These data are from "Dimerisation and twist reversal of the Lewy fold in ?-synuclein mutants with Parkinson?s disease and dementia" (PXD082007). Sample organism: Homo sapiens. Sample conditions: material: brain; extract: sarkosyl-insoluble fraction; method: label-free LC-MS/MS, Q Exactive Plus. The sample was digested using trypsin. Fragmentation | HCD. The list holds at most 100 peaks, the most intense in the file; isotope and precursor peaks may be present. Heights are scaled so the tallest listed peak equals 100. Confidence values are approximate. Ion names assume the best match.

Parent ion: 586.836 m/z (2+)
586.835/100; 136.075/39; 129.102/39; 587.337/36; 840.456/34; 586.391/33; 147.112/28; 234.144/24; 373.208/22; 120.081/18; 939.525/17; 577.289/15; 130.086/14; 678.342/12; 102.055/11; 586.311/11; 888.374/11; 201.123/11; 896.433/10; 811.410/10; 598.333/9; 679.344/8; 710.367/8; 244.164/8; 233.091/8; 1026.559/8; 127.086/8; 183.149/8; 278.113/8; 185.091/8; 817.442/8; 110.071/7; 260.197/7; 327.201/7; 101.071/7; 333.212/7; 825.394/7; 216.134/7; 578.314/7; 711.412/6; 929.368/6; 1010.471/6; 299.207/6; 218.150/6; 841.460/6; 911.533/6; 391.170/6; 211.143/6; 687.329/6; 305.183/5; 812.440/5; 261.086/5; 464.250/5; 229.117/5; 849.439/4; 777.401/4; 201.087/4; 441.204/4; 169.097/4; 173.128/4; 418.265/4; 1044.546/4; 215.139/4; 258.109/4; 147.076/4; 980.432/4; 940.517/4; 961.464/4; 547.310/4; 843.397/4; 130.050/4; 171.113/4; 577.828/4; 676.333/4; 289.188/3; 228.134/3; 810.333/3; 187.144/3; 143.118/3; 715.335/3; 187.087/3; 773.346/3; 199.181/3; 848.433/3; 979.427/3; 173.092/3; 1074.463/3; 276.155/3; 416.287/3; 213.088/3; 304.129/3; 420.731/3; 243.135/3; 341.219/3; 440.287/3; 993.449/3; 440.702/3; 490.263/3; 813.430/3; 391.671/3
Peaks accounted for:
Imm-Q 101.071
Imm-E 102.055
y1-H2O 129.102
y1-NH3 130.086
y1 147.112
y2-H2O 216.134
y2 234.144
y3 333.212
b7 2+ 420.731
precursor-H2O 2+ 577.828
precursor 2+ 586.835
precursor 2+ isotope 587.337
b5 598.333
b6 711.412
b7 840.456
b7 isotope 841.460
a8 911.533
b8 939.525
b9 1026.559
Shortlist:
  RAQLELEVSK (99%)
Molecular formula: C50H89N15O17; Monoisotopic mass: 1171.6561 Da; Neutral mass: 1171.657 Da; Residues whose order the peaks leave open: R1-E5